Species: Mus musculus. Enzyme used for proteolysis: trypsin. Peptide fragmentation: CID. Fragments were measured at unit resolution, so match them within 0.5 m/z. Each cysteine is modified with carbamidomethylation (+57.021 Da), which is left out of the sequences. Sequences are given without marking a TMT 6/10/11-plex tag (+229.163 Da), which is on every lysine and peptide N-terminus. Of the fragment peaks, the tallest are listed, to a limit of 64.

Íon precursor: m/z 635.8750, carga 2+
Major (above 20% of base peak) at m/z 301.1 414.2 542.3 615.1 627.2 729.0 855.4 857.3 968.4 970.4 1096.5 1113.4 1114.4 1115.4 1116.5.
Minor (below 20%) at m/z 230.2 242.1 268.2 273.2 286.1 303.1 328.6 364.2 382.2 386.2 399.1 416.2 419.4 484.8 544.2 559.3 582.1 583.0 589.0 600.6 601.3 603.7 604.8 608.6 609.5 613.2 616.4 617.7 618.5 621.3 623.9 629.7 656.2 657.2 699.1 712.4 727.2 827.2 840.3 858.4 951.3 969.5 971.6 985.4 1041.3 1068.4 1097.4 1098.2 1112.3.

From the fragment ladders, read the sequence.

The precursor m/z of 635.8750 at charge 2+ translates to a neutral mass of 1269.735 Da.

y series read C-terminus first; origin at water plus a proton (19.018):
y2 303.1: +284.1 = tentatively F + H, or H + M(+15.99), or Q + R, order unknown
y3 416.2: +113.1 = L/I
y4 544.2: +128.0 = Q
y5 615.1: +70.9 = A
y7 857.3: +242.2 = tentatively E + L/I, or N + Q, order unknown
y8 970.4: +113.1 = L/I
Spacing between the final y ion and MH+: 300.3 = A with the terminal +229.16

For the b series, read from the N-terminus and start from a proton (1.007):
b1 301.1: +300.1 = A with the terminal +229.16
b2 414.2: +113.1 = L/I
b3 542.3: +128.1 = Q
b4 656.2: +113.9 = N
b5 727.2: +71.0 = A
b6 855.4: +128.2 = Q
b7 968.4: +113.0 = L/I
b8 1096.5: +128.1 = Q
What remains between the final b ion and the whole peptide (MH+, less water)? 156.2 = R

The matched peptide reads ALQNAQLQR and has a calculated mass of 1269.736 Da. These steps cannot tell L from I.

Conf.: 0.99
Peak annotations:
303.1: y2
416.2: y3
544.2: y4
615.1: y5
857.3: y7
970.4: y8
301.1: b1
414.2: b2
542.3: b3
656.2: b4
727.2: b5
855.4: b6
968.4: b7
1096.5: b8
399.1: y3-NH3
840.3: y7-NH3
273.2: a1
386.2: a2
627.2: precursor-H2O++
657.2: b4 iso1
858.4: y7 iso1
969.5: b7 iso1
971.6: y8 iso1
1097.4: b8 iso1